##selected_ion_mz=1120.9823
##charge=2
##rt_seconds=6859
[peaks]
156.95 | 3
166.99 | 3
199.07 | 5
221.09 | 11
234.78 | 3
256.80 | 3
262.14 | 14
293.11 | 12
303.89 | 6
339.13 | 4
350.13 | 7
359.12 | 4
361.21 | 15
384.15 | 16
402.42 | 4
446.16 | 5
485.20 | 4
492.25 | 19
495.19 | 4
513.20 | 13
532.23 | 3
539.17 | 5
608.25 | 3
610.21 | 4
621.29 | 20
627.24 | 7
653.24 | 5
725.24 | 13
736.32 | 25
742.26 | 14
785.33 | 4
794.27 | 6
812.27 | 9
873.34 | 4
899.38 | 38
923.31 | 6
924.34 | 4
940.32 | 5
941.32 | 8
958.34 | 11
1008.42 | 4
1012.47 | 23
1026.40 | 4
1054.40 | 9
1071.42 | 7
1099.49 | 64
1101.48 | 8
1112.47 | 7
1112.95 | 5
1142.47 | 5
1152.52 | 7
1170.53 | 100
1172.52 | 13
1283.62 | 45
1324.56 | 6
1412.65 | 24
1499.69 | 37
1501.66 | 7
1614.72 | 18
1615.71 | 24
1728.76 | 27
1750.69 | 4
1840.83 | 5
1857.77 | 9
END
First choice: YGYENDSEIASLYDEMVDK
Estimated confidence: 99%
Modified residues: none; Molecular formula: C97H141N21O38S; Calculated mass: 2239.9467 Da; Matched intensity: 84%; Bonds covered: 16 of 18; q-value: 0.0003; Source protein: Sucrase-isomaltase, intestinal (Mgam, A0A571BF69); Measured neutral mass: 2239.950 Da
Assigned peaks: {"221.09": "b2", "262.14": "y2", "293.11": "int. YE", "350.13": "int. GYE", "359.12": "int. END", "361.21": "y3", "384.15": "b3", "492.25": "y4", "495.19": "b4-H2O", "513.20": "b4", "610.21": "b5-NH3", "621.29": "y5", "627.24": "b5", "725.24": "b6-NH3", "736.32": "y6", "742.26": "b6", "812.27": "b7-NH3", "899.38": "y7", "940.32": "b8-H2O", "941.32": "b8-NH3", "958.34": "b8", "1012.47": "y8", "1054.40": "b9-NH3", "1071.42": "b9", "1099.49": "y9", "1112.47": "p-NH3++", "1142.47": "b10", "1152.52": "y10-H2O", "1170.53": "y10", "1283.62": "y11", "1324.56": "b12-H2O", "1412.65": "y12", "1499.69": "y13", "1614.72": "y14", "1615.71": "y14 isotope", "1728.76": "y15", "1857.77": "y16"}

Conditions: The enzyme used for digestion was trypsin. The spectra come from Q Exactive HF, and fragmentation was by HCD.